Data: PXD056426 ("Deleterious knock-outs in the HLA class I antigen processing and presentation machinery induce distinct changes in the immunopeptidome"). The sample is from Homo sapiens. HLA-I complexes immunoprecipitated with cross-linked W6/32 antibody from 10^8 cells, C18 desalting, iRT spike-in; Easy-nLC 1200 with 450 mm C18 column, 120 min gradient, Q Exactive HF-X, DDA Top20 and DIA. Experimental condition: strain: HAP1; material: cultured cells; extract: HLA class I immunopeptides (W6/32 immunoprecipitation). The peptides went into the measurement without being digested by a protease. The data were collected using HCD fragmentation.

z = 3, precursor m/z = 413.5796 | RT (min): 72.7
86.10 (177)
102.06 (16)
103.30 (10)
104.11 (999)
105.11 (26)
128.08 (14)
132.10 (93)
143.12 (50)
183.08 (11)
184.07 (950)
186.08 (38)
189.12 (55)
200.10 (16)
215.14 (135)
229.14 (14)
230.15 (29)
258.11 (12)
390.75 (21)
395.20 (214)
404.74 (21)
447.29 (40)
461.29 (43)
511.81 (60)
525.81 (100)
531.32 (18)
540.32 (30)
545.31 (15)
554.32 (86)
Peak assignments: imm. L/I 86.10, b9(2+) 525.81, y1 132.10, b10(2+) 554.32, y2 189.12, b8(2+) 461.29, b7(2+) 404.74, imm. E 102.06, b10-H2O(2+) 545.31
Leading candidate: RELPRGVLEGL
Est. probability: 90%
PTMs: none | Formula: C54H95N17O16 | Monoisotopic mass: 1237.7143 Da | Mass error: +2.2 ppm | Matched intensity: 18% | Bond coverage: 4 of 10 | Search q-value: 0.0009 | Protein match: Suppressor APC domain-containing protein 2 (SAPCD2, Q86UD0) | Residues: 62-72 | Precursor neutral mass: 1237.717 Da | Stretches of unproven order: R1-V7